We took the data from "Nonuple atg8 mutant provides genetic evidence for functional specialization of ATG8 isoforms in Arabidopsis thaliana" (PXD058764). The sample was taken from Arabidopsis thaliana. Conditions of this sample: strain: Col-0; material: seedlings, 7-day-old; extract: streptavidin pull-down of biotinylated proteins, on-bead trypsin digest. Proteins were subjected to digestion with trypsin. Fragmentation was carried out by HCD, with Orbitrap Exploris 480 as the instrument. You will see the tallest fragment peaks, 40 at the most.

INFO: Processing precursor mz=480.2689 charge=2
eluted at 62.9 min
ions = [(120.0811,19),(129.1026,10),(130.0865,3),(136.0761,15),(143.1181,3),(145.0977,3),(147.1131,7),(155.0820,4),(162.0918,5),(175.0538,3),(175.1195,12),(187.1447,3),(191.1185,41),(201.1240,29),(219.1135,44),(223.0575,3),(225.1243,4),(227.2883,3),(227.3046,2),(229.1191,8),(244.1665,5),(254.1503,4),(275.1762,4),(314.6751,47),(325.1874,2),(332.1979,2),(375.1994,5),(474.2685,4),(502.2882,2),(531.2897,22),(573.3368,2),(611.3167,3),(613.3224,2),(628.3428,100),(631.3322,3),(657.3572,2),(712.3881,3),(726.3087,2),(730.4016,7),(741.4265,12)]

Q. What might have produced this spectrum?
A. AFLPGVAER - secure, 99%

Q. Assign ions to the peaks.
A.
120.0811,F immonium
155.0820,int(PG)
175.1195,y1
191.1185,a2
219.1135,b2
254.1503,int(PGV)
314.6751,y6++
325.1874,int(PGVA)
332.1979,b3
375.1994,y3
474.2685,y4
531.2897,y5
611.3167,y6-NH3
628.3428,y6
741.4265,y7

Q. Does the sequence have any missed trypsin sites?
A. Missed sites: 0.